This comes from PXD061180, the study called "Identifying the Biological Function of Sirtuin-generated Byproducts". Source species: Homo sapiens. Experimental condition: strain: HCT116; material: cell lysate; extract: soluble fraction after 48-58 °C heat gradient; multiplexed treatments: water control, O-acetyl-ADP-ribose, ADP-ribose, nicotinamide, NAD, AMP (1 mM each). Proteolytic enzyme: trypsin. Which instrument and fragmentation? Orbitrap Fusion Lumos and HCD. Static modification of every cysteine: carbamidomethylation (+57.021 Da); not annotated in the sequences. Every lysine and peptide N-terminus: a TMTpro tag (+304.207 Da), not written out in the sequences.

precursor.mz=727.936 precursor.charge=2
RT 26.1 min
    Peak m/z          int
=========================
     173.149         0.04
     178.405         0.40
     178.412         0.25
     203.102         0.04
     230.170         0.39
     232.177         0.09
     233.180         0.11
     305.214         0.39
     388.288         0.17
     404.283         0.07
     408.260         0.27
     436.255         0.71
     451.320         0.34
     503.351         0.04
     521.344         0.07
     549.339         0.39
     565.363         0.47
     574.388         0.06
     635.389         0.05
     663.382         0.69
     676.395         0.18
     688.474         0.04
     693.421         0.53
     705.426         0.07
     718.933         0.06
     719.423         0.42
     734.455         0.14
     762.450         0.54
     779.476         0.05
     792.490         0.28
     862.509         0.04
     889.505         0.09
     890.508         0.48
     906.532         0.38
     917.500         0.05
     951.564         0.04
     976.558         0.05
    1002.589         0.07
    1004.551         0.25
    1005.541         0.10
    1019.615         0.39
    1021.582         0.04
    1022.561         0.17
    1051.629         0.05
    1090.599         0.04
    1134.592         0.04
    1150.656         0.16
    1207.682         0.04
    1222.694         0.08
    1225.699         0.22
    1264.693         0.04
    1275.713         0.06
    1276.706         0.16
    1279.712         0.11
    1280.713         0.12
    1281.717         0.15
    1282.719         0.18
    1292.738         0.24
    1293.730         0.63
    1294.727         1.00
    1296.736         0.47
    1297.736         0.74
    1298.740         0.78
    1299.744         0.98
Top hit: MLNVQNK [99%]
Modifications: only the fixed ones | Chemical formula: C51[13C]14H113N13[15N]4O17S | Calculated mass: 1453.8572 Da | Share of listed intensity explained: 46% | Backbone bonds with an ion: 6 of 6 | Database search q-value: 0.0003 | Neutral mass: 1453.857 Da | Termini: one end was not made by the enzyme | Residues the ladder does not order: none
Annotated peaks:
305.21 tag ion
408.26 a1
436.26 b1
451.32 y1
521.34 a2
549.34 b2
565.36 y2
635.39 a3
663.38 b3
676.40 y3-17
693.42 y3
718.93 precursor-18(2+)
719.42 precursor-17(2+)
734.46 a4
762.45 b4
792.49 y4
862.51 a5
889.51 y5-17
890.51 b5
906.53 y5
976.56 a6
1002.59 y6-17
1004.55 b6
1019.62 y6